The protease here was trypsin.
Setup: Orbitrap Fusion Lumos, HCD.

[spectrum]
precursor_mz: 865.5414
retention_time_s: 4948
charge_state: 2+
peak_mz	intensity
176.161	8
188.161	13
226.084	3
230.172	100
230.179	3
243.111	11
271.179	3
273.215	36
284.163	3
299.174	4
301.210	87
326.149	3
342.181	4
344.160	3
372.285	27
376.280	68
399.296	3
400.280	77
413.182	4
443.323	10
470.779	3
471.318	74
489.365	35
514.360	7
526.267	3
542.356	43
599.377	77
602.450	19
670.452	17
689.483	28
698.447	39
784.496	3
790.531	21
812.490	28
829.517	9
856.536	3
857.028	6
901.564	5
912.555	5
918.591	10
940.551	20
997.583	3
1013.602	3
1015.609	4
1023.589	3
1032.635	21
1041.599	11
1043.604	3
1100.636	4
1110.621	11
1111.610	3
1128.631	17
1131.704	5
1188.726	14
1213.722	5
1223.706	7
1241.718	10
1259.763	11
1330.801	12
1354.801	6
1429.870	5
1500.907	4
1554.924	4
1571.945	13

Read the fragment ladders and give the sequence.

The 2+ precursor at m/z 865.5414 corresponds to a neutral mass of 1729.068 Da.

y fragments, read from the C-terminus, starting with one water and one proton (19.018):
y1 376.280: +357.262 = K(+229.16)
y2 489.365: +113.085 = L/I
y3 602.450: +113.085 = L/I
y4 689.483: +87.033 = S
y5 790.531: +101.048 = T
y6 918.591: +128.060 = Q
y7 1032.635: +114.044 = N
y8 1131.704: +99.069 = V
y9 1188.726: +57.022 = G
y10 1259.763: +71.037 = A
y11 1330.801: +71.038 = A
y12 1429.870: +99.069 = V
From the final y ion to the full peptide (MH+): 300.21 = A with the terminal +229.16

Series: b; read from: N-terminus; start: a proton (1.007):
b1 301.210: +300.203 = A with the terminal +229.16
b2 400.280: +99.070 = V
b3 471.318: +71.038 = A
b4 542.356: +71.038 = A
b5 599.377: +57.021 = G
b6 698.447: +99.070 = V
b7 812.490: +114.043 = N
b8 940.551: +128.061 = Q
b9 1041.599: +101.048 = T
b10 1128.631: +87.032 = S
b11 1241.718: +113.087 = L/I
b12 1354.801: +113.083 = L/I
Final b -> MH+ less water: 357.26 = K(+229.16)

The peptide [TMT6plex]-AVAAGVNQTSLIK[TMT6plex] is the match, with a theoretical mass of 1729.050 Da. Telling L from I takes more than these masses.

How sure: 99%
Ions assigned: 230.172 whole tag | 243.111 internal-NQ | 273.215 a1 | 299.174 internal-VAAG | 301.210 b1 | 326.149 internal-NQT-H2O | 342.181 internal-VNQ | 344.160 internal-NQT | 372.285 a2 | 376.280 y1 | 400.280 b2 | 443.323 a3 | 471.318 b3 | 489.365 y2 | 514.360 a4 | 542.356 b4 | 599.377 b5 | 602.450 y3 | 670.452 a6 | 689.483 y4 | 698.447 b6 | 784.496 a7 | 790.531 y5 | 812.490 b7 | 856.536 parent-H2O++ | 857.028 parent-NH3++ | 901.564 y6-NH3 | 912.555 a8 | 918.591 y6 | 940.551 b8 | 1013.602 a9 | 1015.609 y7-NH3 | 1023.589 b9-H2O | 1032.635 y7 | 1041.599 b9 | 1100.636 a10 | 1110.621 b10-H2O | 1111.610 b10-NH3 | 1128.631 b10 | 1131.704 y8 | 1188.726 y9 | 1213.722 a11 | 1223.706 b11-H2O | 1241.718 b11 | 1259.763 y10 | 1330.801 y11 | 1354.801 b12 | 1429.870 y12